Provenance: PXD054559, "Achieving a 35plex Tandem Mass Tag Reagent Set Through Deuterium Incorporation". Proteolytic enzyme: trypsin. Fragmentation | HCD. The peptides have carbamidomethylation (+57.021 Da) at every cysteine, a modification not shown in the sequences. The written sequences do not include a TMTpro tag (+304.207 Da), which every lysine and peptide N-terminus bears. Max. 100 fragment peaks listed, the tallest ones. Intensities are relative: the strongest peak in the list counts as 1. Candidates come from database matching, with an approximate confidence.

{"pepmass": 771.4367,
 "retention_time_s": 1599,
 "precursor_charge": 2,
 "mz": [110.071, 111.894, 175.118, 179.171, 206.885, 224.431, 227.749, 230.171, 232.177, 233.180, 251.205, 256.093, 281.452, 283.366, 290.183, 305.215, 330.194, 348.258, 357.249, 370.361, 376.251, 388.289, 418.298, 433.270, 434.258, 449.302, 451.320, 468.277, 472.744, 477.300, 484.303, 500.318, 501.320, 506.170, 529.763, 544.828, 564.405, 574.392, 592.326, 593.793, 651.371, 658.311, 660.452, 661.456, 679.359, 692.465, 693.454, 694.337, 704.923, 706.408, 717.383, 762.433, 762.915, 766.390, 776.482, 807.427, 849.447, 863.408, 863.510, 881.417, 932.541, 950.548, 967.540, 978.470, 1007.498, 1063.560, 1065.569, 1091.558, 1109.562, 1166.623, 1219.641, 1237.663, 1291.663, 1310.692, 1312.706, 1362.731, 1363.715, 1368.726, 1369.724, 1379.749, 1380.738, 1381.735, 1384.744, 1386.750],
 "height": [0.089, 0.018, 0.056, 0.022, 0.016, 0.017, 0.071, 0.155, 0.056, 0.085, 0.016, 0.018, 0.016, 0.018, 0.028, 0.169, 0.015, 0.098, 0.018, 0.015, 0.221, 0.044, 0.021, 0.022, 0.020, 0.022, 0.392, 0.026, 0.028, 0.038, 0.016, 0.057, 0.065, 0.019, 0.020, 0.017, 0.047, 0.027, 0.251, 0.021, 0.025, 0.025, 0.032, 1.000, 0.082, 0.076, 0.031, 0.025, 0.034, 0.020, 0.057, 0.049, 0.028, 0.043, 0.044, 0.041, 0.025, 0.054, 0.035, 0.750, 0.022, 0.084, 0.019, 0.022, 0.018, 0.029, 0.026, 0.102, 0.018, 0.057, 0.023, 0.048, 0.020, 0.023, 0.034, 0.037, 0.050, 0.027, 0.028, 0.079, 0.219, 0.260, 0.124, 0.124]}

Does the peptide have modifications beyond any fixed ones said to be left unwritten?
No, none to report.

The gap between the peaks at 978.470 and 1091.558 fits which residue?
The residue mass of leucine or isoleucine (L/I) is 113.084, which matches the gap of 113.088.

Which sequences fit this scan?
ATDSSDPLK (near certain, 99%)

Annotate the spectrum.
451.320 (y1 +K), 564.405 (y2 +L), 661.456 (y3 +P), 776.482 (y4 +D), 863.510 (y5 +S), 950.548 (y6 +S), 1065.569 (y7 +D), 1166.623 (y8 +T), 376.251 (b1 +A), 477.300 (b2 +T), 592.326 (b3 +D), 679.359 (b4 +S), 766.390 (b5 +S), 881.417 (b6 +D), 978.470 (b7 +P), 1091.558 (b8 +L), 932.541 (y6-H2O), 863.408 (b6-H2O), 348.258 (a1), 449.302 (a2), 1063.560 (a8), 762.433 (parent-H2O^2), 305.215 (cleaved tag)

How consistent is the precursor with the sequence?
Against the calculated m/z of 771.4370, the error is -0.3 ppm.